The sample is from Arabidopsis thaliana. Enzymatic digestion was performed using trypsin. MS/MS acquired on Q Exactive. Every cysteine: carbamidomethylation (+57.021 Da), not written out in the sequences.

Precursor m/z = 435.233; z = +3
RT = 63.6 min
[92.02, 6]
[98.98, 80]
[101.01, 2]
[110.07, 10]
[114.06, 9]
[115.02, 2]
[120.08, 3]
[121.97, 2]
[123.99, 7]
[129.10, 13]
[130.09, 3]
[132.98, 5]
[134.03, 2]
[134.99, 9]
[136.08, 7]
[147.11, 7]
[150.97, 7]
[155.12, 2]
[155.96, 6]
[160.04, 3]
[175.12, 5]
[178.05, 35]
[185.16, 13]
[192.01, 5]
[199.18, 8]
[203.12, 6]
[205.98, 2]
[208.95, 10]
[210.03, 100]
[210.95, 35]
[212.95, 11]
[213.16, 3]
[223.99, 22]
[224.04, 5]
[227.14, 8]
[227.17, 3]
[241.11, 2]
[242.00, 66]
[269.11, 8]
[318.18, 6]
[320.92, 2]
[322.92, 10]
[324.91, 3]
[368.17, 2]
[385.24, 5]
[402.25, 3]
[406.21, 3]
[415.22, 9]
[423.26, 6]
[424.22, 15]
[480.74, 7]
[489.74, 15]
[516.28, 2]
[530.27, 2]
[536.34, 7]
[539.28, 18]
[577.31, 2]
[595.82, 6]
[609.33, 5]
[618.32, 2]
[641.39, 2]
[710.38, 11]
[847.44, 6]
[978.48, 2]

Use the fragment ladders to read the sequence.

Precursor m/z 435.233, charge 3+, neutral mass 1302.677 Da.

From the C-terminus, the y series, with water plus one proton (19.018) as its origin:
y1 147.11: +128.09 = K
y3 318.18: +171.07 = tentatively G + N, order unknown
y5 609.33: +291.15 = tentatively K + Y, order unknown
y6 710.38: +101.05 = T
y7 847.44: +137.06 = H
y8 978.48: +131.04 = M
Between the last y ion and the whole peptide (MH+): 325.20 = a gap, not read here

b fragments, read from the N-terminus, starting with one proton (1.007):
b1 114.06: +113.05 = A with the terminal +42.01
b2 227.14: +113.08 = L/I

From b 227.14, y 978.48 and the neutral mass: 99.07 = V

Reading, N- to C-terminus: (ac)-ALVMHT(291.15 Da)(171.07 Da)K (unresolved stretches are given as masses). L stands for leucine or isoleucine, which have the same mass.

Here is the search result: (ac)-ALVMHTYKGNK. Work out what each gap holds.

The gap of 291.15 is YK, calculated 291.158.
The gap of 171.07 is GN, calculated 171.064.
Total: 1302.675 Da calculated, 1302.677 Da from the precursor.

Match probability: 0.99
Fragment matches:
| m/z | ion |
|---|---|
| 110.07 | Imm-H |
| 114.06 | b1 |
| 129.10 | y1-18 |
| 130.09 | y1-17 |
| 136.08 | Imm-Y |
| 147.11 | y1 |
| 227.14 | b2 |
| 318.18 | y3 |
| 415.22 | y7-18^2+ |
| 424.22 | y7^2+ |
| 480.74 | y8-18^2+ |
| 489.74 | y8^2+ |
| 530.27 | y9-18^2+ |
| 539.28 | y9^2+ |
| 595.82 | y10^2+ |
| 609.33 | y5 |
| 710.38 | y6 |
| 847.44 | y7 |
| 978.48 | y8 |